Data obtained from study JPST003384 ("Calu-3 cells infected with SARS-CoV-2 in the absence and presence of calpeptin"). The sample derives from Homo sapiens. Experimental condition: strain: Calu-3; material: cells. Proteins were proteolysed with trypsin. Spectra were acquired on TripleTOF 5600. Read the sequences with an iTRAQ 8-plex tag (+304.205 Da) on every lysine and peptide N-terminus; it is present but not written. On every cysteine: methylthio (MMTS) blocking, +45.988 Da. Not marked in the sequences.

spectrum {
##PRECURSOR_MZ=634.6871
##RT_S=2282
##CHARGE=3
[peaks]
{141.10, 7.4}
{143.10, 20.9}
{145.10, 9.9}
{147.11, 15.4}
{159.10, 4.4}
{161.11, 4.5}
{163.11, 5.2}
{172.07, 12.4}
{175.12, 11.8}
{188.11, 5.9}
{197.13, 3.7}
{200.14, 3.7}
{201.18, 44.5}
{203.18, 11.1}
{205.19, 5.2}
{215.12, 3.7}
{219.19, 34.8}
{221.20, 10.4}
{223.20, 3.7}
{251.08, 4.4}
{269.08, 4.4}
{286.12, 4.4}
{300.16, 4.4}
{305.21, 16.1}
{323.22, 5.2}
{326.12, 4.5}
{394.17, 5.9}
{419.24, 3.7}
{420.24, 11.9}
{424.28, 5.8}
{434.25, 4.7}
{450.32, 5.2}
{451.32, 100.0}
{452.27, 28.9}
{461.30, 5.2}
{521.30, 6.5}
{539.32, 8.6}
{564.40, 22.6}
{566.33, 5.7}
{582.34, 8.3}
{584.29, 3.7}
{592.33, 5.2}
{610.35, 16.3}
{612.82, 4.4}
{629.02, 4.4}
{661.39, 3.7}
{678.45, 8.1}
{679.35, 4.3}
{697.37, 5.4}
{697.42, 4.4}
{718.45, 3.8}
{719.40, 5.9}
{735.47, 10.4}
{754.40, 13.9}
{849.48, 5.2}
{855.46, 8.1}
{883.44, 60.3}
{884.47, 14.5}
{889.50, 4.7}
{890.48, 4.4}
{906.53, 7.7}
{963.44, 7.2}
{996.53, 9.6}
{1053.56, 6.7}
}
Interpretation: FSASGELGNGNIK (confident, 99%)
Modified residues: only the fixed ones; Molecular formula: C69[13C]14H136N22[15N]2O26; Precursor error: -3.8 ppm; Matched intensity: 48%; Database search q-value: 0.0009; Protein: Proliferating cell nuclear antigen (PCNA, P12004); Location: 169-181; Taxon: Homo sapiens; Measured neutral mass: 1901.039 Da; Residues the ladder does not order: S4-G5
Fragment assignments: 451.32: y1, 564.40: y2, 678.45: y3, 735.47: y4, 906.53: y6, 452.27: b1, 539.32: b2, 610.35: b3, 754.40: b5, 883.44: b6, 996.53: b7, 1053.56: b8, 718.45: y4-NH3, 889.50: y6-NH3, 566.33: y8-NH3++, 521.30: b2-H2O, 855.46: a6, 629.02: parent-NH3+++, 172.07: internal GN